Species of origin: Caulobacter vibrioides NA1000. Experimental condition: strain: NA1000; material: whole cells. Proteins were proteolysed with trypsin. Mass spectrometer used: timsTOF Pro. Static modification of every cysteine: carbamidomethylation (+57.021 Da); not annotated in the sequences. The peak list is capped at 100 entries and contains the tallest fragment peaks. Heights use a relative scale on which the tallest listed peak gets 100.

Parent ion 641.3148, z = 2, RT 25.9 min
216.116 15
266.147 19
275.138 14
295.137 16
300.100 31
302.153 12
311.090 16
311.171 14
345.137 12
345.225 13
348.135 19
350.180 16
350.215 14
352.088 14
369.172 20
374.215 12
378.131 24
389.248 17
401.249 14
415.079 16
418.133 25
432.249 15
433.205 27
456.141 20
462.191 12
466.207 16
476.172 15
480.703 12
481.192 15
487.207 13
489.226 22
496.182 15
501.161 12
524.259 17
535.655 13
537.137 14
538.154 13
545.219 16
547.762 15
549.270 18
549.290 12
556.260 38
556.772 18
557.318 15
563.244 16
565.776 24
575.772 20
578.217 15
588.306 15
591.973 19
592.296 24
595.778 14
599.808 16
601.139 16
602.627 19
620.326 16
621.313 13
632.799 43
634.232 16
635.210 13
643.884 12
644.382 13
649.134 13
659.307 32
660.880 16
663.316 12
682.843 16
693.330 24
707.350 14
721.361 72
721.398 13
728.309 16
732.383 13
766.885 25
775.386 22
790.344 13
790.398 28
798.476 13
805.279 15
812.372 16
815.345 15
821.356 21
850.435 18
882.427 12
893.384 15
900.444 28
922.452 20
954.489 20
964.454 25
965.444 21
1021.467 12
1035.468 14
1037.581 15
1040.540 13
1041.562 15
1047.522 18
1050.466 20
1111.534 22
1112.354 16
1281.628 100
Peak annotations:
  345.225 y3 +VAR
  549.290 y5 +M[+15.9949]G
  620.326 y6 +A
  721.361 y7 +T
  964.454 y9 +DQ
  1111.534 y10 +F
  556.260 y10^2
  433.205 b4
  302.153 y6-NH3^2
  1047.522 y10-CH4SO
  632.799 precursor-NH3^2
  1281.628 precursor
Best hit: AVFDQTAM[+15.9949]GVAR - fairly confident
Mods: oxidation on M8; Share of listed intensity explained: 21%; Bonds covered: 7 of 11; From protein: histidine kinase (CCNA_03272, A0A0H3CB79); Residues: 148-159; Organism: Caulobacter vibrioides; Observed mass: 1280.615 Da; Stretches of unproven order: A1-V2, M8-G9, V10-R12